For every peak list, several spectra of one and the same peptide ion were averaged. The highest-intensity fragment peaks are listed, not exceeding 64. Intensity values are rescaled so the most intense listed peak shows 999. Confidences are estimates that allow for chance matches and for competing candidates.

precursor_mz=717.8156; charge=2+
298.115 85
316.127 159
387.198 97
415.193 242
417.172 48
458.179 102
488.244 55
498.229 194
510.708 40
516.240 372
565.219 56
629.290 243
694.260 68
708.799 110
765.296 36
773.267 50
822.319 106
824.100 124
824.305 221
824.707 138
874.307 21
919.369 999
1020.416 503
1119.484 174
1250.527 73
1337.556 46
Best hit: PSMVTPGAEC(+57.02)EEK
How sure: high
Elemental formula: C58H95N15O23S2
Bond coverage: 9 of 12
Assignments: [(919.369, "y8"), (1020.416, "y9"), (516.240, "b5"), (415.193, "b4"), (498.229, "b5-H2O"), (1119.484, "y10"), (316.127, "b3"), (708.799, "precursor-H2O^2"), (822.319, "y7"), (387.198, "a4"), (298.115, "b3-H2O"), (1250.527, "y11"), (694.260, "y5"), (565.219, "y4"), (488.244, "a5"), (1337.556, "y12"), (510.708, "y9^2"), (765.296, "y6")]

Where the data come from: The biological material was derived from Zea mays. Fragment ions were generated by CID.